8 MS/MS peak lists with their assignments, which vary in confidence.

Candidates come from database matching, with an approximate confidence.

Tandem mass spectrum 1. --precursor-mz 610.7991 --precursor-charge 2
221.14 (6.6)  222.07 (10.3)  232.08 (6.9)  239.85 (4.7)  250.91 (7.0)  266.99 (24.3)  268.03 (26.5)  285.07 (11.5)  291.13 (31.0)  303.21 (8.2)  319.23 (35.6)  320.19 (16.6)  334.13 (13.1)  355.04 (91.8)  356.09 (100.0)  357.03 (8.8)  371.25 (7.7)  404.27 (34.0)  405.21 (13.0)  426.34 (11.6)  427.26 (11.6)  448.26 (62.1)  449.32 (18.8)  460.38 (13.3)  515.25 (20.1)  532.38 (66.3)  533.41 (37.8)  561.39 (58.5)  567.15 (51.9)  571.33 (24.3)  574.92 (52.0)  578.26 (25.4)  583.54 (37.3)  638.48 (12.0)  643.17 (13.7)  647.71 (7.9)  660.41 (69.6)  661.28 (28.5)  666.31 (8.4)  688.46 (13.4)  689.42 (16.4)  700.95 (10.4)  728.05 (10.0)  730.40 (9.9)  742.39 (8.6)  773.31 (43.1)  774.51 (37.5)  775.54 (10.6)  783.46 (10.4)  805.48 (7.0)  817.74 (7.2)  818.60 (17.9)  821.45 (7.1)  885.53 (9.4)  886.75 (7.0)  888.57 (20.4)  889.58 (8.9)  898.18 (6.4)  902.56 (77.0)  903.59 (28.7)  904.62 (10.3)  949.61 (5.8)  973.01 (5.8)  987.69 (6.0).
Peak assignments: 232.08 = y2 | 266.99 = y5^2+ | 291.13 = a2 | 303.21 = y3 | 319.23 = b2 | 404.27 = y4 | 405.21 = y4 isotope | 448.26 = b3 | 449.32 = b3 isotope | 532.38 = y5 | 561.39 = b4 | 660.41 = y6 | 661.28 = y6 isotope | 689.42 = b5 | 773.31 = y7 | 885.53 = y8-NH3 | 902.56 = y8 | 903.59 = y8 isotope
Best match: [+26.0157]-YEELQQTAGR - fairly high
Precursor error: +0.3 ppm | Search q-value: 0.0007

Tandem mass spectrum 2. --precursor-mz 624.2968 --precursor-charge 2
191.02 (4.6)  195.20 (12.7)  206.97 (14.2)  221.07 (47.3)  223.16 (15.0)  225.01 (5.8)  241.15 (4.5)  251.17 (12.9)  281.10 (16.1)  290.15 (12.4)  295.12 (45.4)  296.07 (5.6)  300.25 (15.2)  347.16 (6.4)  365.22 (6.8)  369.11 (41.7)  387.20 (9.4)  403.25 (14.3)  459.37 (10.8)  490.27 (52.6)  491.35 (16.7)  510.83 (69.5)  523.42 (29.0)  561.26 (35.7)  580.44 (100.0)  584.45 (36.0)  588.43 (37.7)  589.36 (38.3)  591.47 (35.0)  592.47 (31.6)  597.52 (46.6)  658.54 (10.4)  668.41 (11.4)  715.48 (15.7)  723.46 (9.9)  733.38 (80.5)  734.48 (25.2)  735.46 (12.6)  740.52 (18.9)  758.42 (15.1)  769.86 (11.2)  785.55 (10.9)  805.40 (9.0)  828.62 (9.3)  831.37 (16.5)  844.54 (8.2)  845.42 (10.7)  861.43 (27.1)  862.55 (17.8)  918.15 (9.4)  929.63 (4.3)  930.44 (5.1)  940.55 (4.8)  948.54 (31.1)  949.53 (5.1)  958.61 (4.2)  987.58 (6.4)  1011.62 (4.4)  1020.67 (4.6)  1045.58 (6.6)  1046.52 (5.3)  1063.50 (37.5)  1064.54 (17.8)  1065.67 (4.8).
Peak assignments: 290.15 = y2 | 300.25 = b3 | 369.11 = b4-H2O | 387.20 = b4 | 403.25 = y3 | 490.27 = y4 | 491.35 = y4 isotope | 523.42 = y10-H2O^2+ | 561.26 = y5 | 733.38 = y7 | 734.48 = y7 isotope | 758.42 = b8 | 845.42 = b9 | 861.43 = y8 | 862.55 = y8 isotope | 940.55 = b10-H2O | 948.54 = y9 | 949.53 = y9 isotope | 958.61 = b10 | 1063.50 = y10 | 1064.54 = y10 isotope
Best match: LADSQDGASIDR - high
Precursor error: +0.1 ppm | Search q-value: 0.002

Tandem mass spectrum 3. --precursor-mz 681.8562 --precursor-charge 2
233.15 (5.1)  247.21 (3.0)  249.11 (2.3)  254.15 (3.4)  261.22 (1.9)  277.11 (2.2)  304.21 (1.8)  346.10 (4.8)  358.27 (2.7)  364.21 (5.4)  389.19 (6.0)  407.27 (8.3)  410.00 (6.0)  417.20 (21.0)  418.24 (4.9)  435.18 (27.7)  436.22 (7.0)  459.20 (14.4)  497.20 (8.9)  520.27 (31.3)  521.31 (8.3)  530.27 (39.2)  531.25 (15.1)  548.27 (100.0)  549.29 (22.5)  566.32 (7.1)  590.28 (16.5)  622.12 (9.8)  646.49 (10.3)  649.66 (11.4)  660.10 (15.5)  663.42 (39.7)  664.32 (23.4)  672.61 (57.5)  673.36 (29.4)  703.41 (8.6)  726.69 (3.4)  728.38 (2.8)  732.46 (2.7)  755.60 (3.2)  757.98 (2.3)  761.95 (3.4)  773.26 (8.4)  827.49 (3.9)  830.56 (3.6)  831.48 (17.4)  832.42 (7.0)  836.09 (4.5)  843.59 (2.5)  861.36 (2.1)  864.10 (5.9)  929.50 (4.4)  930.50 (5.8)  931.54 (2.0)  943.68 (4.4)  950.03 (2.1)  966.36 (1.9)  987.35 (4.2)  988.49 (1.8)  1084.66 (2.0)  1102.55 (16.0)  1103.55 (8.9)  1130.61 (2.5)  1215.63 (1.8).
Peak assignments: 233.15 = a2 | 407.27 = y8-H2O^2+ | 459.20 = y4-NH3 | 590.28 = y6 | 672.61 = p-H2O^2+ | 703.41 = y7 | 773.26 = b7 | 831.48 = y8 | 832.42 = y8 isotope | 930.50 = y9 | 931.54 = y9 isotope | 988.49 = b10 | 1084.66 = y11-H2O | 1102.55 = y11 | 1103.55 = y11 isotope | 1215.63 = y12
Best match: M[+15.9949]LN[+0.9840]GVQLGGTTVR - fairly high; alternatively M[+15.9949]LNGVQ[+0.9840]LGGTTVR - very low
These differ only in where the modification sits.
Precursor error: +0.4 ppm

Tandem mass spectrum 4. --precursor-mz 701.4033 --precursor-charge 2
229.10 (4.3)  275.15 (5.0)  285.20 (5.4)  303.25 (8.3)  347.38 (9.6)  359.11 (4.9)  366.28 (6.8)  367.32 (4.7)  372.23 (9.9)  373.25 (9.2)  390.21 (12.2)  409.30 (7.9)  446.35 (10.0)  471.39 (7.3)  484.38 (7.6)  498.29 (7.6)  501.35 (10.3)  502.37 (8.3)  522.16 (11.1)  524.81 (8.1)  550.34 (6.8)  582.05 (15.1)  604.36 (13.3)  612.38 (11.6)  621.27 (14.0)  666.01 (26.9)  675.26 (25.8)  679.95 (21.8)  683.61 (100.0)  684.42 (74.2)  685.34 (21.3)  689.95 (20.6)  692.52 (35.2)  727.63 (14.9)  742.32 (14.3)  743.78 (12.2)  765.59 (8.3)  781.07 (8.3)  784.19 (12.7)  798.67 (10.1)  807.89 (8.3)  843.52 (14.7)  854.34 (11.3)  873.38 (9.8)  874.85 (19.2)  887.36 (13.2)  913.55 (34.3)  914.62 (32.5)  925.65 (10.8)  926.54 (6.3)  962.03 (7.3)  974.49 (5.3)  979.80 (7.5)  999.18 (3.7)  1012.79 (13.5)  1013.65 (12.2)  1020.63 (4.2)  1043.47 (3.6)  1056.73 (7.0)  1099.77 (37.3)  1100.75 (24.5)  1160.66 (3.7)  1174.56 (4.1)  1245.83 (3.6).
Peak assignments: 275.15 = a2 | 285.20 = b2-H2O | 303.25 = b2 | 347.38 = y3 | 372.23 = b3-H2O | 390.21 = b3 | 446.35 = y4 | 471.39 = b4-H2O | 550.34 = y11^2+ | 604.36 = b5 | 675.26 = b6 | 692.52 = p-H2O^2+ | 727.63 = y7 | 798.67 = y8 | 843.52 = b8 | 913.55 = y9 | 1012.79 = y10 | 1099.77 = y11 | 1100.75 = y11 isotope
Best match: [+42.0106]-IFSVDAPAIVSLK - fairly high
Precursor error: +0.4 ppm | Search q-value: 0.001

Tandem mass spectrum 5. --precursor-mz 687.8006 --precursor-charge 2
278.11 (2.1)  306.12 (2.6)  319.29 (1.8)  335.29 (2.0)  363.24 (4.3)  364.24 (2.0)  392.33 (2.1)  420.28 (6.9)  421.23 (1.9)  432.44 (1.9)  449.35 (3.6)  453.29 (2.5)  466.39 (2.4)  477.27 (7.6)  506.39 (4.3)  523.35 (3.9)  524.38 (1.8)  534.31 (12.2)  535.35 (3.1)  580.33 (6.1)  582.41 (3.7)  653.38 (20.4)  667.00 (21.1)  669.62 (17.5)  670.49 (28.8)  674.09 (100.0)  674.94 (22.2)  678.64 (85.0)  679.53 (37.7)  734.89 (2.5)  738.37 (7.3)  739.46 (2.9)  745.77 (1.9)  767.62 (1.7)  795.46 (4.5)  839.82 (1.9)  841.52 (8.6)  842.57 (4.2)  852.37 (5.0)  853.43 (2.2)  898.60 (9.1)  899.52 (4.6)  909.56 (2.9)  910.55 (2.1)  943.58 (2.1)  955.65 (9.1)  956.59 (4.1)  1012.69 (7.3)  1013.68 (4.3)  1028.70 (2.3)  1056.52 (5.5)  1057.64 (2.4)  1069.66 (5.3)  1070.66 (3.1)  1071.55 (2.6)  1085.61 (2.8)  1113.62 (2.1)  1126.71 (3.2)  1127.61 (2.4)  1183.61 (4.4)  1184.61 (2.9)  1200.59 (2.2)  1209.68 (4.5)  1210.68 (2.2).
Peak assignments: 319.29 = b2 | 534.31 = y4 | 535.35 = y4 isotope | 841.52 = b7 | 842.57 = b7 isotope | 943.58 = y8 | 1056.52 = y9 | 1085.61 = b9 | 1183.61 = b10-NH3 | 1184.61 = b10-NH3 isotope | 1200.59 = b10
Best match: [+42.0106]-FELQHGSDEDR - medium

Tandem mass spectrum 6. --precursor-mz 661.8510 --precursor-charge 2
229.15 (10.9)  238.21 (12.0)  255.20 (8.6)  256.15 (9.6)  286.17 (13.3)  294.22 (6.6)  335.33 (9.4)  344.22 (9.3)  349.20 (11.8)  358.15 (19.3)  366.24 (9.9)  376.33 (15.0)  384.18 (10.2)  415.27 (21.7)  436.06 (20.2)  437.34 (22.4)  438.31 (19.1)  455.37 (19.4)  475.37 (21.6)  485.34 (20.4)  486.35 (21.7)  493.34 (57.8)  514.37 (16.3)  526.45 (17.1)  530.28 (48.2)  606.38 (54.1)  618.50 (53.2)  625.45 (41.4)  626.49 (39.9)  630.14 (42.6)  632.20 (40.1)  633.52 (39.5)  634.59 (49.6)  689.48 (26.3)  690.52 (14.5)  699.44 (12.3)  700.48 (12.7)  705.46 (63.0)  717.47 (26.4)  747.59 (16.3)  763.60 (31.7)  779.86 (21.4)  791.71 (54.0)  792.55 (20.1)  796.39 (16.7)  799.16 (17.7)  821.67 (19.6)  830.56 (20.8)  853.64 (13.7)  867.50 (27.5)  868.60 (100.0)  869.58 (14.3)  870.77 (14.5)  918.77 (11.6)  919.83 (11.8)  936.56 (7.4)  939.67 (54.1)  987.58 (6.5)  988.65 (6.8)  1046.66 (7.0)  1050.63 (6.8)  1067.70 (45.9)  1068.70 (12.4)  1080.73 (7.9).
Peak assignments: 238.21 = b2-H2O | 256.15 = b2 | 335.33 = y3 | 366.24 = b3-H2O | 384.18 = b3 | 437.34 = b4-H2O | 455.37 = b4 | 475.37 = y5-H2O | 493.34 = y5 | 606.38 = y6 | 618.50 = b5 | 689.48 = a6 | 699.44 = b6-H2O | 700.48 = b6-NH3 | 705.46 = y7 | 717.47 = b6 | 830.56 = b7 | 868.60 = y8 | 939.67 = y9 | 988.65 = b9 | 1050.63 = y10-NH3 | 1067.70 = y10 | 1068.70 = y10 isotope
Best match: [+42.0106]-VNQAYVIGTSTK - very low

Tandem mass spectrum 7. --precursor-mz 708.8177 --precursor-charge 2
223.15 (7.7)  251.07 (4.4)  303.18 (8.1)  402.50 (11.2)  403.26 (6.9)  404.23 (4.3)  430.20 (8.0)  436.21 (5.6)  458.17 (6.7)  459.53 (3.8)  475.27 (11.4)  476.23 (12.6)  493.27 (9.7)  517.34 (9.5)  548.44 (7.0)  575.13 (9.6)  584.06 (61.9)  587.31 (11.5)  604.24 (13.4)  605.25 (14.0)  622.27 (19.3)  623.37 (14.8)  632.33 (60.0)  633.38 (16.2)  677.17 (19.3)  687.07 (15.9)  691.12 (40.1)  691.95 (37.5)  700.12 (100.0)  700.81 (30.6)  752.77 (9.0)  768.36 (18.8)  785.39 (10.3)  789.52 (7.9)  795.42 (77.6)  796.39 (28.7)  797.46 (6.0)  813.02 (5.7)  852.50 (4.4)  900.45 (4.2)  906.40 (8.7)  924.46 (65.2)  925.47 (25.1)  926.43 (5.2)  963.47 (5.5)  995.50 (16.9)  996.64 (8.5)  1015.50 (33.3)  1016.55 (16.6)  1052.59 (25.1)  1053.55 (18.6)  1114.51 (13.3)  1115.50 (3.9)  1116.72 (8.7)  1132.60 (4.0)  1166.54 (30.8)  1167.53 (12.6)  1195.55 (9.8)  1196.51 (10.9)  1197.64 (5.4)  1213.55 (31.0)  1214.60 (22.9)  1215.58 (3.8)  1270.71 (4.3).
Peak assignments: 223.15 = a2 | 251.07 = b2 | 303.18 = y3 | 475.27 = b5-H2O | 476.23 = b5-NH3 | 493.27 = b5 | 517.34 = y5 | 584.06 = y11^2+ | 604.24 = b6-H2O | 605.25 = b6-NH3 | 622.27 = b6 | 632.33 = y6 | 633.38 = y6 isotope | 700.12 = p-H2O^2+ | 768.36 = b7-NH3 | 785.39 = b7 | 795.42 = y7 | 796.39 = y7 isotope | 900.45 = b8 | 906.40 = y8-H2O | 924.46 = y8 | 925.47 = y8 isotope | 995.50 = y9 | 996.64 = y9 isotope | 1015.50 = b9 | 1016.55 = b9 isotope | 1052.59 = y10 | 1053.55 = y10 isotope | 1114.51 = b10 | 1115.50 = b10 isotope | 1166.54 = y11 | 1167.53 = y11 isotope | 1195.55 = b11-H2O | 1196.51 = b11-NH3 | 1197.64 = b11-NH3 isotope | 1213.55 = b11 | 1214.60 = b11 isotope | 1270.71 = b12
Best match: SYNGAEYN[+0.9840]DVVGK - high
Precursor error: +0.3 ppm | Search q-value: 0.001

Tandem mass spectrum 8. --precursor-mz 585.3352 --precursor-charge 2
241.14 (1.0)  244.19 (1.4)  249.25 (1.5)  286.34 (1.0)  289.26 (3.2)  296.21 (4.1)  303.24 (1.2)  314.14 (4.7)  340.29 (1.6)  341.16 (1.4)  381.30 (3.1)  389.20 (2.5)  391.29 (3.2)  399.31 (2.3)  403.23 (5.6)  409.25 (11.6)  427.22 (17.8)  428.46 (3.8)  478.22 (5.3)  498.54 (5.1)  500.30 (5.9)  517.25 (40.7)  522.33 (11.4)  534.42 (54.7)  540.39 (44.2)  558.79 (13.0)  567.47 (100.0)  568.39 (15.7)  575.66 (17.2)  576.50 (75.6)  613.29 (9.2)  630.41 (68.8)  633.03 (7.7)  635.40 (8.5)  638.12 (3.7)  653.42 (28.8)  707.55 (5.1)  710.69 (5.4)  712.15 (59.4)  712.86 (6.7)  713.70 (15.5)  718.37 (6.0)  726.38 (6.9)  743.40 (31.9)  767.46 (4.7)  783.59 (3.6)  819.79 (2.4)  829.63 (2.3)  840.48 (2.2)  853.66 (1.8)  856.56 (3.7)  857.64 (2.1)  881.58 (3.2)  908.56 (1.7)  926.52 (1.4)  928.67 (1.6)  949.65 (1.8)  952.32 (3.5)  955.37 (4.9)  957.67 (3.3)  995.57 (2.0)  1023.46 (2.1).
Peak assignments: 289.26 = y2 | 296.21 = b3-H2O | 314.14 = b3 | 399.31 = a4 | 403.23 = y3 | 409.25 = b4-H2O | 427.22 = b4 | 500.30 = y4-NH3 | 517.25 = y4 | 522.33 = b5-H2O | 540.39 = b5 | 576.50 = p-H2O^2+ | 613.29 = y5-NH3 | 630.41 = y5 | 635.40 = b6-H2O | 653.42 = b6 | 726.38 = y6-NH3 | 743.40 = y6 | 767.46 = b7 | 856.56 = y7 | 857.64 = y7 isotope | 881.58 = b8 | 957.67 = y8 | 995.57 = b9
Best match: [+42.0106]-LGTLLINNNR - fairly high
Precursor error: -0.5 ppm | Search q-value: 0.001

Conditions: Biological source: Arabidopsis thaliana. The protease used was trypsin. The data come from LTQ Orbitrap Velos. Fragment m/z values are accurate only to about 0.5.